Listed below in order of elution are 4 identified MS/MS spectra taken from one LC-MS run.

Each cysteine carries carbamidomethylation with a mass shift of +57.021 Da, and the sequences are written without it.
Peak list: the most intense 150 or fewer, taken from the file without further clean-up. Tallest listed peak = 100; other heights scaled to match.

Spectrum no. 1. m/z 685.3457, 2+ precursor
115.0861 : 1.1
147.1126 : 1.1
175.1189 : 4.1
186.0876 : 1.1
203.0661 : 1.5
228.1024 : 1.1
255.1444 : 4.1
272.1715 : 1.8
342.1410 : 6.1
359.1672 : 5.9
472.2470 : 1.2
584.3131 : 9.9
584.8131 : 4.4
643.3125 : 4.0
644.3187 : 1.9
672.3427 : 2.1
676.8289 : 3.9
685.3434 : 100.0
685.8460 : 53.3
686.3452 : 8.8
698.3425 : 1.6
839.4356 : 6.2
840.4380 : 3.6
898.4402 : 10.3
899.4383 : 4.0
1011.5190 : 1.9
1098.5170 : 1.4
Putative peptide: SDRIPESQNAPR
Confidence: high
PTMs: none
Elemental formula: C55H92N20O21
Organism: Myxococcus xanthus
Assignments:
y1 +R: 175.1189
y2 +P: 272.1715
y6: 672.3427
y8 +PE: 898.4402
y9 +I: 1011.5190
y10^2 +R: 584.3131
b2 +SD: 203.0661
b3 +R: 359.1672
b4 +I: 472.2470
b6 +PE: 698.3425
b10: 1098.5170
y2-17: 255.1444
b3-17: 342.1410
prec-17^2: 676.8289
prec^2: 685.3434
int(NA): 186.0876
y10^2 M+1: 584.8131
prec^2 M+1: 685.8460
prec^2 M+2: 686.3452
y8 M+1: 899.4383

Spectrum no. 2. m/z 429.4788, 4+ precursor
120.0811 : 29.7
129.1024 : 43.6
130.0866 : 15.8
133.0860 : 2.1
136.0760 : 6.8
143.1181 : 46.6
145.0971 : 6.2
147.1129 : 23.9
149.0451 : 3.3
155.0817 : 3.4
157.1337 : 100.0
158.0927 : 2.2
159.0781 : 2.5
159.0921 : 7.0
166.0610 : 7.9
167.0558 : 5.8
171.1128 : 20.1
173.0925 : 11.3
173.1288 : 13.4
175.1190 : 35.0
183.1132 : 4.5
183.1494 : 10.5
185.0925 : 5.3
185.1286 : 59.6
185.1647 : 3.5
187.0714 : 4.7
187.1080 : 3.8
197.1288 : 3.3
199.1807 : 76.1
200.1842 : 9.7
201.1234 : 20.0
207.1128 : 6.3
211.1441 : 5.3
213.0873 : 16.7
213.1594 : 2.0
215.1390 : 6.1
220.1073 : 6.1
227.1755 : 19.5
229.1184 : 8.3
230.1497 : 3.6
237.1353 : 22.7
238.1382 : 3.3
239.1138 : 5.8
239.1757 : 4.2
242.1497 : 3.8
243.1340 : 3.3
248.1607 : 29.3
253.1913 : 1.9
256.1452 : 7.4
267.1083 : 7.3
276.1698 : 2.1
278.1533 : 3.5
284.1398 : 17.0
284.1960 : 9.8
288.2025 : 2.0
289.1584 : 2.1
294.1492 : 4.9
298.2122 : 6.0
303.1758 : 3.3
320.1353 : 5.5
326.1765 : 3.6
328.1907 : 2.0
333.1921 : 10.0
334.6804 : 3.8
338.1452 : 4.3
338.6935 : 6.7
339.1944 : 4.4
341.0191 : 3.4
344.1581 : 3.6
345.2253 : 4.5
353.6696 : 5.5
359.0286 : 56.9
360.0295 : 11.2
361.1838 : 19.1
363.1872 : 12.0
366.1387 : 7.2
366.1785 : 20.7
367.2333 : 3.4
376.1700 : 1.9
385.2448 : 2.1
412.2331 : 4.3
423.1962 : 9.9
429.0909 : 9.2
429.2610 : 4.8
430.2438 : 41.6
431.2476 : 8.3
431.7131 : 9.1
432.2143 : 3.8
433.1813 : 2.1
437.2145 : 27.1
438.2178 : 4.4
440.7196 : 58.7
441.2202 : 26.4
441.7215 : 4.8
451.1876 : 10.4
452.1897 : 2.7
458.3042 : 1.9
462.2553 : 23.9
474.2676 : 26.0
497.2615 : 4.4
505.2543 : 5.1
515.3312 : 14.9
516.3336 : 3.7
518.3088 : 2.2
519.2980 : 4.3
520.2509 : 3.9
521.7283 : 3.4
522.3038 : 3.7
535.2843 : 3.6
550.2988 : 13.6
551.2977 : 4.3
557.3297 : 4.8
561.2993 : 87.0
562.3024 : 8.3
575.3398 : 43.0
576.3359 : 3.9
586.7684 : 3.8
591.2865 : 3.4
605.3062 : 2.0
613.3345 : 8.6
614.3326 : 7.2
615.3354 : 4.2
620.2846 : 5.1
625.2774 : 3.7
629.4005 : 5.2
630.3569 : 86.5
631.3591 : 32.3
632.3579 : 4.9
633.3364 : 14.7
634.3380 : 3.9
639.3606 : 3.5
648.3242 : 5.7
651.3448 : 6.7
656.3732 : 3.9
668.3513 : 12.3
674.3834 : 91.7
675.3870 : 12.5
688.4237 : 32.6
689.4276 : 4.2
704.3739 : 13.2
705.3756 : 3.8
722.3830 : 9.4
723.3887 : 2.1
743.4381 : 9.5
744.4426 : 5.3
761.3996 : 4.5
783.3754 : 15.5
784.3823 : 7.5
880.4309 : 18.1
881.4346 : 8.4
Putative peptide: VHEALTALPDTHPWK
Confidence: high
PTMs: none
Elemental formula: C79H119N21O22
Organism: Myxococcus xanthus
Assignments:
y1 +K: 147.1129
y2 +W: 333.1921
y5 +THP: 668.3513
y5^2: 334.6804
y6 +D: 783.3754
y7 +P: 880.4309
y7^2: 440.7196
y7^3: 294.1492
y8^2 +L: 497.2615
b2 +VH: 237.1353
b3 +E: 366.1785
b4 +A: 437.2145
b5 +L: 550.2988
b6 +T: 651.3448
b6^2: 326.1765
b7 +A: 722.3830
y1-18: 129.1024
y1-17: 130.0866
y3-18: 412.2331
y3-17^2: 207.1128
y7-18^2: 431.7131
b6-18: 633.3364
b7-18: 704.3739
a5: 522.3038
Imm-W: 159.0921
b2 M+1: 238.1382
y7-18^2 M+1: 432.2143
b4 M+1: 438.2178
y7^2 M+1: 441.2202
y7^2 M+2: 441.7215
b5 M+1: 551.2977
b6-18 M+1: 634.3380
b7-18 M+1: 705.3756
b7 M+1: 723.3887
y6 M+1: 784.3823
y7 M+1: 881.4346
Likely co-fragmented peptide: ALLSLADR, charge 2, m/z 429.76; its peaks: y1 175.1190, b2 185.1286, b3 298.2122, y3 361.1838, b4 385.2448, y4 474.2676, y5 561.2993, y6 674.3834

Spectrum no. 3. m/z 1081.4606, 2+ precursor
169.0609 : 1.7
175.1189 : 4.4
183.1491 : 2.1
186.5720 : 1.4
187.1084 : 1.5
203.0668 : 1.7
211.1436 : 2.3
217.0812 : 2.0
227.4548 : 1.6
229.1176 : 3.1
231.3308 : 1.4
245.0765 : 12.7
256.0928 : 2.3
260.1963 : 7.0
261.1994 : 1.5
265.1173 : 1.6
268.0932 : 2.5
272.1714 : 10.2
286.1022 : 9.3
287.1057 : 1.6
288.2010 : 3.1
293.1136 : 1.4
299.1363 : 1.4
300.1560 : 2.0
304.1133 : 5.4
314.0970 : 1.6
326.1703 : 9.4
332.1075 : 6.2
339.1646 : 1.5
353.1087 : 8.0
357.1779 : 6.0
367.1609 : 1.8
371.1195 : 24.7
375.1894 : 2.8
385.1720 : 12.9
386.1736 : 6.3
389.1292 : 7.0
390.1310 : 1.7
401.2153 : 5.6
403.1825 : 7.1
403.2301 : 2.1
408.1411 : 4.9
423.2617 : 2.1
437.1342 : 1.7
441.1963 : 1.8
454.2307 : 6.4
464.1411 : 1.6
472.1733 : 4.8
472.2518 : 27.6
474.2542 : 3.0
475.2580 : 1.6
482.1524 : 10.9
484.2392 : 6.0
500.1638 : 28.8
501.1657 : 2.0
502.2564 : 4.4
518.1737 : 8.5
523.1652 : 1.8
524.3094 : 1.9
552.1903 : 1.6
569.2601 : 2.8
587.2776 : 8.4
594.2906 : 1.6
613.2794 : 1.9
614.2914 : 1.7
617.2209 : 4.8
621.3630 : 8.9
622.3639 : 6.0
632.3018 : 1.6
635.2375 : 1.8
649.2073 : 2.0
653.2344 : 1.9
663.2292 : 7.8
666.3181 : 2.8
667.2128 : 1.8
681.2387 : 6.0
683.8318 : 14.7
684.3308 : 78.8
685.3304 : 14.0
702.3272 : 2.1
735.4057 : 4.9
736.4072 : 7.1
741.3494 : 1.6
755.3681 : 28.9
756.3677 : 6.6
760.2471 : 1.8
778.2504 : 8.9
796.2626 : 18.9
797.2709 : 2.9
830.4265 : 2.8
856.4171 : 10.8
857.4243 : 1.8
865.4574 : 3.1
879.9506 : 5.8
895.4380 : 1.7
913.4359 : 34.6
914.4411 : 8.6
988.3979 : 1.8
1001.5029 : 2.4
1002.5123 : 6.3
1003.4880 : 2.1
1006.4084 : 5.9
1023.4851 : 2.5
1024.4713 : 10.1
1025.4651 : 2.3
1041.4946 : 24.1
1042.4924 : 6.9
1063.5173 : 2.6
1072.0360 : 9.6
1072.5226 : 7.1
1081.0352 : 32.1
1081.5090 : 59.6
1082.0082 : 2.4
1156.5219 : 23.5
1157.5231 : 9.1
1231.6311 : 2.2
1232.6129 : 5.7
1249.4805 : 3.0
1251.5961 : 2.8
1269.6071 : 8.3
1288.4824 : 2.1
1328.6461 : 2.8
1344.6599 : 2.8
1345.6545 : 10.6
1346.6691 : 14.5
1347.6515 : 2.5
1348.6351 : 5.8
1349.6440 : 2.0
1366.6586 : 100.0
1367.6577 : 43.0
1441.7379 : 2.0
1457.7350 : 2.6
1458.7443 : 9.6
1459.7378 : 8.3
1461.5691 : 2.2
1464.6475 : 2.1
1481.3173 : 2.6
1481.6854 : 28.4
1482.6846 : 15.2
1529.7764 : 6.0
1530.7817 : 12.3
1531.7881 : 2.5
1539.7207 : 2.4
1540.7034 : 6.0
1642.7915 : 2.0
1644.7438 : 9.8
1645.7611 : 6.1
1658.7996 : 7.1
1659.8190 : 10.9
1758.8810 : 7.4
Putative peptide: EGSDEYDPLDQGTAPDAERP
Confidence: high
PTMs: none
Elemental formula: C89H132N24O39
Organism: Myxococcus xanthus
Assignments:
y2 +RP: 272.1714
y3 +E: 401.2153
y4 +A: 472.2518
y5 +D: 587.2776
y6 +P: 684.3308
y7 +A: 755.3681
y8 +T: 856.4171
y9 +G: 913.4359
y10 +Q: 1041.4946
y11 +D: 1156.5219
y12 +L: 1269.6071
y13 +P: 1366.6586
y13^2: 683.8318
y14 +D: 1481.6854
y14^2: 741.3494
y15 +Y: 1644.7438
b4: 389.1292
b5 +E: 518.1737
b6 +Y: 681.2387
b7 +D: 796.2626
b9 +PL: 1006.4084
b11 +DQ: 1249.4805
y6-18: 666.3181
y10-18: 1023.4851
y10-17: 1024.4713
y12-18: 1251.5961
y14-17: 1464.6475
b2-18: 169.0609
b3-18: 256.0928
b4-18: 371.1195
b5-18: 500.1638
b6-18: 663.2292
b7-18: 778.2504
b9-18: 988.3979
b14-17: 1461.5691
int(PL-28): 183.1491
int(SD): 203.0668
int(PL): 211.1436
int(LD): 229.1176
int(DE): 245.0765
int(EY-28): 265.1173
int(EY): 293.1136
int(SDE-18): 314.0970
int(DPL): 326.1703
int(SDE): 332.1075
int(LDQ): 357.1779
int(TAPD): 385.1720
int(DEY-18): 390.1310
int(DEY): 408.1411
int(DPLD): 441.1963
int(PLDQ): 454.2307
int(DEYD): 523.1652
int(TAPD) M+1: 386.1736
b5-18 M+1: 501.1657
y6 M+1: 685.3304
y7 M+1: 756.3677
b7 M+1: 797.2709
y8 M+1: 857.4243
y9 M+1: 914.4411
y10 M+1: 1042.4924
y11 M+1: 1157.5231
y13 M+1: 1367.6577
y14 M+1: 1482.6846
y15 M+1: 1645.7611
Likely co-fragmented peptide: ESSVVEAINTQHENPTYLK, charge 2, m/z 1080.04; its peaks: b2 217.0812, y2 260.1963, b3 304.1133, b4 403.1825, y3 423.2617, y4 524.3094, y5 621.3630, b7 702.3272, y6 735.4057, y8 1001.5029, y11 1344.6599, y12 1457.7350

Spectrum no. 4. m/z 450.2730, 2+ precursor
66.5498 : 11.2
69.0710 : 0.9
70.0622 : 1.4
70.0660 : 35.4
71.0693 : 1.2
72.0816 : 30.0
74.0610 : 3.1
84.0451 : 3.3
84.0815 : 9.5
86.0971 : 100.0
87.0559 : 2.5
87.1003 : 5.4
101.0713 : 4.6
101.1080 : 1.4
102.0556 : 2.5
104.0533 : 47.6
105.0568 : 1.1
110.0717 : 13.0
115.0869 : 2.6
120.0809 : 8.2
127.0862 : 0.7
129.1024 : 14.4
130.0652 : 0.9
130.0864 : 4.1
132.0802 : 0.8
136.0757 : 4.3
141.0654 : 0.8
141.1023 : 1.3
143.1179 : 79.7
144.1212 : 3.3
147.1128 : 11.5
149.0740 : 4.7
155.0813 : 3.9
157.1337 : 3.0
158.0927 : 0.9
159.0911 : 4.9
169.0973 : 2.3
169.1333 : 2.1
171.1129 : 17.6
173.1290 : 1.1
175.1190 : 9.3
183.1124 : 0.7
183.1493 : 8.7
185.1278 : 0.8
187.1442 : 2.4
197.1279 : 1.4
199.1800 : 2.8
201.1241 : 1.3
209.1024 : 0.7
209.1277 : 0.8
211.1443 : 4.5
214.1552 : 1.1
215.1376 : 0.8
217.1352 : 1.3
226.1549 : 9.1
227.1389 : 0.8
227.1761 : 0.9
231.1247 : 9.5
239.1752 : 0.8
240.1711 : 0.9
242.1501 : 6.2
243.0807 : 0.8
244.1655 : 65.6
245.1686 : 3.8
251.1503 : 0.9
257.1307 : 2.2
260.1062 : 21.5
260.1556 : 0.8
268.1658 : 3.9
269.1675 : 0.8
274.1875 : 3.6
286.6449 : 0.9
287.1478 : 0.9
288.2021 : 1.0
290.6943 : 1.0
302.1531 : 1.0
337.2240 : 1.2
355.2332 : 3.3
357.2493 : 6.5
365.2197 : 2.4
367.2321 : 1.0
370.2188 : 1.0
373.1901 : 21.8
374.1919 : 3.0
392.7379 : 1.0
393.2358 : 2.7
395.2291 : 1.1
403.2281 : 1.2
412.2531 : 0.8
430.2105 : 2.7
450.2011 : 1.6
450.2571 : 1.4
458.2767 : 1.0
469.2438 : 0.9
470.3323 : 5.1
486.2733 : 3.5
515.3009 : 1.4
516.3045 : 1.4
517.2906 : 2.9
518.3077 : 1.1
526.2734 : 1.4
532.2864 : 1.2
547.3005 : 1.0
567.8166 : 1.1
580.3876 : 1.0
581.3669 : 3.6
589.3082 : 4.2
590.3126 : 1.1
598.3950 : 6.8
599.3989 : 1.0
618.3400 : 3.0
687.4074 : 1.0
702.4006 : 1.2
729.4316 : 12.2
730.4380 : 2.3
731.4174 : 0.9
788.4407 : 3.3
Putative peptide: GLMQIIPK
Confidence: high
PTMs: none
Elemental formula: C41H74N10O10S
Organism: Myxococcus xanthus
Assignments:
y1 +K: 147.1128
y2 +P: 244.1655
y3 +I: 357.2493
y4 +I: 470.3323
y5 +Q: 598.3950
y6 +M: 729.4316
y6^2: 365.2197
b2 +GL: 171.1129
b3 +M: 302.1531
b4 +Q: 430.2105
y1-18: 129.1024
y1-17: 130.0864
y2-18: 226.1549
y2-17: 227.1389
y5-17: 581.3669
b5-17: 526.2734
a2: 143.1179
int(IP-28): 183.1493
int(II-28): 199.1800
int(IP): 211.1443
int(QI-28): 214.1552
int(II): 227.1761
int(QI): 242.1501
int(MQ): 260.1062
int(QII): 355.2332
int(LMQ): 373.1901
int(LMQI): 486.2733
Imm-P: 70.0660
Imm-Q-17: 84.0451
Imm-K-17: 84.0815
Imm-L/I: 86.0971
Imm-Q: 101.0713
Imm-K: 101.1080
Imm-M: 104.0533
Imm-P M+1: 71.0693
Imm-L/I M+1: 87.1003
Imm-M M+1: 105.0568
a2 M+1: 144.1212
y2 M+1: 245.1686
int(LMQ) M+1: 374.1919
y5 M+1: 599.3989
y6 M+1: 730.4380

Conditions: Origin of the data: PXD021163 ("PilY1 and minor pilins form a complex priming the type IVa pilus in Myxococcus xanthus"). Species sampled: Myxococcus xanthus DK 1622. Conditions of this sample: strain: DK1622 derivative. Proteolysis: trypsin. MS instrument: Q Exactive.